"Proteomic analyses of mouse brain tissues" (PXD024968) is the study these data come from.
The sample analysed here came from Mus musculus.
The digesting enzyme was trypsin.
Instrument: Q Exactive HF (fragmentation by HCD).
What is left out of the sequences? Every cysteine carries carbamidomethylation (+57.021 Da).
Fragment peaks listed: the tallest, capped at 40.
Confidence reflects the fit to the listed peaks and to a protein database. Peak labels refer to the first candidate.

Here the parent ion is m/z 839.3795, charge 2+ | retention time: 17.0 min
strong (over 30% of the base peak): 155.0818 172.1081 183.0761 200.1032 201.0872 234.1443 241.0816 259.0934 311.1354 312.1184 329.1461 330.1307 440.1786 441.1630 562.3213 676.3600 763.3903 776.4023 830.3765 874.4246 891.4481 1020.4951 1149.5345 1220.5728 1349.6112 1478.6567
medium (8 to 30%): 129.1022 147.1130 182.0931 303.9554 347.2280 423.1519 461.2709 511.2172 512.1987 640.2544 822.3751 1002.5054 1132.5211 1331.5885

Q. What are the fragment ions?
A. 147.11 y1 | 234.14 y2 | 347.23 y3 | 461.27 y4 | 562.32 y5 | 676.36 y6 | 763.39 y7 | 891.45 y8 | 1020.50 y9 | 1149.53 y10 | 1220.57 y11 | 1349.61 y12 | 1478.66 y13 | 200.10 b2 | 329.15 b3 | 129.10 y1-18 | 874.42 y8-17 | 1132.52 y10-17 | 182.09 b2-18 | 183.08 b2-17 | 311.14 b3-18 | 312.12 b3-17 | 440.18 b4-18 | 441.16 b4-17 | 511.22 b5-18 | 512.20 b5-17 | 640.25 b6-18 | 172.11 a2 | 830.38 prec-18(2+) | 201.09 internal AE | 241.08 internal EE-18 | 259.09 internal EE | 330.13 internal AEE

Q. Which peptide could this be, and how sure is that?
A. QAEEAEEQSNTNLSK, probability 99%

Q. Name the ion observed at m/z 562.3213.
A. The peak at m/z 562.3213 is the ion y5, which here means the last 5 residues (TNLSK), charge 1+.

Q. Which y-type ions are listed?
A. y1, y2, y3, y4, y5, y6, y7, y8, y9, y10, y11, y12 and y13.

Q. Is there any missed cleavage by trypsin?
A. None were missed.

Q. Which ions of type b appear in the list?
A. b2 and b3.